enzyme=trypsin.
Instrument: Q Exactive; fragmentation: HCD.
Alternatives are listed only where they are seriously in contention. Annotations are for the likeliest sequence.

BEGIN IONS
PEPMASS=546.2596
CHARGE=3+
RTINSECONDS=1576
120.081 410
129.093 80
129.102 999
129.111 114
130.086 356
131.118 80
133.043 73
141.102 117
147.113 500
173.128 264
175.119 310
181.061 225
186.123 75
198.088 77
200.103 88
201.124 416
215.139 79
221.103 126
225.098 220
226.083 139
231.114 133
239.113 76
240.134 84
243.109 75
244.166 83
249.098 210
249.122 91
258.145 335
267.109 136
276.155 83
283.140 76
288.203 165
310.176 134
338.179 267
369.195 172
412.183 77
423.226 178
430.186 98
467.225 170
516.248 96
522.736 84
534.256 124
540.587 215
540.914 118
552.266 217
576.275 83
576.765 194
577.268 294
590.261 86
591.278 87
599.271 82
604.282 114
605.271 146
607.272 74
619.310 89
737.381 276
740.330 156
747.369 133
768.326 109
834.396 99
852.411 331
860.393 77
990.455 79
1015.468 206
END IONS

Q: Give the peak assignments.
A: 147.113 (y1), 276.155 (y2), 423.226 (y3), 552.266 (y4), 737.381 (y6), 369.195 (y6²⁺), 852.411 (y7), 1015.468 (y8), 576.765 (y9²⁺), 243.109 (b2), 129.102 (y1-H2O), 130.086 (y1-NH3), 258.145 (y2-H2O), 534.256 (y4-H2O), 834.396 (y7-H2O), 225.098 (b2-H2O), 226.083 (b2-NH3), 338.179 (b3-H2O), 467.225 (b4-H2O), 604.282 (b5-H2O), 605.271 (b5-NH3), 768.326 (b6-NH3), 540.587 (precursor-NH3³⁺), 186.123 (GK internal), 239.113 (EH-CO internal), 249.098 (EH-H2O internal), 267.109 (EH internal), 120.081 (immonium F)

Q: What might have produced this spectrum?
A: QNLEHYN(+0.98)GKEFEK
How sure: almost certain

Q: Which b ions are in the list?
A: b2.

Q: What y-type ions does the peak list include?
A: y1, y2, y3, y4, y6, y7, y8 and y9.